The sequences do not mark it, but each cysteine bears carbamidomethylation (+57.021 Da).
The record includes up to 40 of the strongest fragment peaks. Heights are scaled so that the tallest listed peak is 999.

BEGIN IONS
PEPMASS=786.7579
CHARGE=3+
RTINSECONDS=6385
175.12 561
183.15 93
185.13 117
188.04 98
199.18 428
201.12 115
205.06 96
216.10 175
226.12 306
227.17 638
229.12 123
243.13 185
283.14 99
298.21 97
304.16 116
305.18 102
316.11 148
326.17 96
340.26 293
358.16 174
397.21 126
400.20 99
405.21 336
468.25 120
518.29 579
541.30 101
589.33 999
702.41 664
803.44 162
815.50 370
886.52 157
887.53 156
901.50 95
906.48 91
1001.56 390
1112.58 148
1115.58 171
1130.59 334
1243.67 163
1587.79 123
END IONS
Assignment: ILLMGGSVESQLEDALLALTER
Posterior probability: 99%
Modifications: none | Matched intensity: 78% | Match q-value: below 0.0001 | Protein: Phosphate-specific transport system accessory protein PhoU (phoU, A0A0K2GJG8) | Residues: 16-37 | Organism: Nitrospira moscoviensis | Measured neutral mass: 2357.252 Da
Peak labels:
175.12  y1
185.13  internal AL
199.18  a2
201.12  internal VE-CO
216.10  internal SQ
227.17  b2
229.12  internal VE
243.13  internal LE
298.21  internal ALL
304.16  y2
316.11  internal EDA
340.26  b3
358.16  internal LED
405.21  y3
518.29  y4
589.33  y5
702.41  y6
815.50  y7
1001.56  y9
1112.58  y10-H2O
1115.58  b11
1130.59  y10
1243.67  y11

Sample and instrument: Origin (species): Nitrospira moscoviensis. Conditions of this sample: run type: fraction series; strain: M-1; genome: NZ_CP011801.1; material: cells; medium: NOB mineral salts medium with nitrite; setting: membrane bioreactor, steady state; extract: soluble protein fraction, high pH reversed-phase fractionated; fraction: high pH fraction 6. Protease: trypsin. Instrument of acquisition: Q Exactive.